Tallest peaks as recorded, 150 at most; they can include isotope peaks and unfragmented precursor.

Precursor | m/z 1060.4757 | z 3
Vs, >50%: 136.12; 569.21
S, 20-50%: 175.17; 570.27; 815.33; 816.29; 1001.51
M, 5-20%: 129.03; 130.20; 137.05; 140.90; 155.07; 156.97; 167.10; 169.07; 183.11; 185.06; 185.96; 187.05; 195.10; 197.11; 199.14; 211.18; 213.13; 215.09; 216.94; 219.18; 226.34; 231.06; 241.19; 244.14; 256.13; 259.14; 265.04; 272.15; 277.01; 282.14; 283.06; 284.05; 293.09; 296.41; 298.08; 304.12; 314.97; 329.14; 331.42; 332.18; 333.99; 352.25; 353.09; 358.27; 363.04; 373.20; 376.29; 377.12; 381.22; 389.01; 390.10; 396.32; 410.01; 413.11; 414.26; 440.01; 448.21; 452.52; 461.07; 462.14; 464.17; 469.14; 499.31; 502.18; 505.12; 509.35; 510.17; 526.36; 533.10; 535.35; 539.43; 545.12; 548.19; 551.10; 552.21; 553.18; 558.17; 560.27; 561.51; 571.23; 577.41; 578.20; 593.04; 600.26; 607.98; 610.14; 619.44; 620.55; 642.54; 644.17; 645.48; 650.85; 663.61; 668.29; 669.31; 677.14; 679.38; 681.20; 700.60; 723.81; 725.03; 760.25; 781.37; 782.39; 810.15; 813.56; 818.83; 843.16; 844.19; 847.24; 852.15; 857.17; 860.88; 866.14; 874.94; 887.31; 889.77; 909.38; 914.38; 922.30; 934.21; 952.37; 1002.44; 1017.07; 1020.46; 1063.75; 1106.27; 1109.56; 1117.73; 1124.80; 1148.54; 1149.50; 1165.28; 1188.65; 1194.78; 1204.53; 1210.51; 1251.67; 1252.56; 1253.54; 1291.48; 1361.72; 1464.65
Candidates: no reliable match
Precursor neutral mass: 3178.405 Da

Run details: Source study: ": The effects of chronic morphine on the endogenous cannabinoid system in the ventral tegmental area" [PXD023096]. The sample analysed here came from Rattus norvegicus. Sample details: strain: Sprague Dawley; material: ventral tegmental area tissue; extract: RIPA lysate, SDS-PAGE in-gel trypsin digest. Spectrometer: Orbitrap Fusion Lumos. Low-resolution MS/MS; allow 0.5 m/z on fragment masses.